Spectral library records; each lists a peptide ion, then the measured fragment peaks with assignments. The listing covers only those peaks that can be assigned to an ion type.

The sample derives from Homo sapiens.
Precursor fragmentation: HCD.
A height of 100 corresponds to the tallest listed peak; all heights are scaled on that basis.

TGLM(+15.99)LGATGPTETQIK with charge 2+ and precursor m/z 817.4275
129.102 8 y1-H2O+
147.113 9 y1+
159.076 4 b2+
213.087 3 int TE-H2O
231.097 5 int TE
233.131 11 int LM(+15.99)-CO
254.149 5 b3-H2O+
260.196 5 y2+
261.126 15 int LM(+15.99)
272.160 37 b3+
318.149 13 int GLM(+15.99)
355.197 6 b4-CH4SO+
371.228 4 y3-NH3+
388.254 7 y3+
401.184 8 b4-H2O+
419.195 52 b4+
468.281 13 b5-CH4SO+
489.303 17 y4+
504.285 19 a5+
514.269 7 b5-H2O+
525.302 6 b6-CH4SO+
532.279 14 b5+
589.301 2 b6+
596.344 8 b7-CH4SO+
618.339 5 y5+
632.340 5 a7+
642.326 10 b7-H2O+
660.335 6 b7+
681.849 4 y13++
682.355 5 y13++ M+1
743.372 6 b8-H2O+
785.427 12 precursor-CH4SO++
800.403 5 b9-H2O+
808.413 6 precursor-H2O++
808.911 7 precursor-NH3++
855.451 3 y8-H2O+
873.466 55 y8+
974.514 54 y9+
1027.542 4 y10-H2O+
1045.546 27 y10+
1084.566 10 y11-H2O+
1102.572 100 y11+
1197.643 3 y12-H2O+
1215.659 41 y12+
1362.700 4 y13+
Match confidence: confident